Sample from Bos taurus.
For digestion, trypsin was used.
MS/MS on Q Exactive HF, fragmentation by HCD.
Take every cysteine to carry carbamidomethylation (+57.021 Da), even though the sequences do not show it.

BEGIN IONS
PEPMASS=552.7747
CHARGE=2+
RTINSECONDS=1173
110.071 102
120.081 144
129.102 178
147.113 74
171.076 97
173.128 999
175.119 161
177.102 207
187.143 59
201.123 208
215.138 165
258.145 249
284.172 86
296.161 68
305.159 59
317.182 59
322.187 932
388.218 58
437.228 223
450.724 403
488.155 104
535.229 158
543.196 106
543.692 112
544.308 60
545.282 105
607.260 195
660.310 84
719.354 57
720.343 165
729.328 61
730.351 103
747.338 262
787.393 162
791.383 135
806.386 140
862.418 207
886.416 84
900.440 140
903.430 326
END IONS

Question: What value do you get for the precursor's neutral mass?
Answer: 1103.535 Da, where the mass equals 2 times (m/z − 1.00728).

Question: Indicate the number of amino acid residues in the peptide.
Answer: 10 amino acid residues.

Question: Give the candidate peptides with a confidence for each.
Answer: ELAALCQSGR (99%)

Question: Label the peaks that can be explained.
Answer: 175.119: y1; 607.260: y5; 720.343: y6; 791.383: y7; 862.418: y8; 296.161: b3-H2O; 215.138: a2

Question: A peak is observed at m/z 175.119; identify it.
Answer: The ion observed at m/z 175.119 is y1. It represents the last residue (R), charge 1+.

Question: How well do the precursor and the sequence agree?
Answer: Theoretical m/z = 552.7769, thus error = -4.1 ppm.

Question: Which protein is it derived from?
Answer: Epiplakin 1 (EPPK1, A0A3Q1LMV9), residues 1484 to 1493.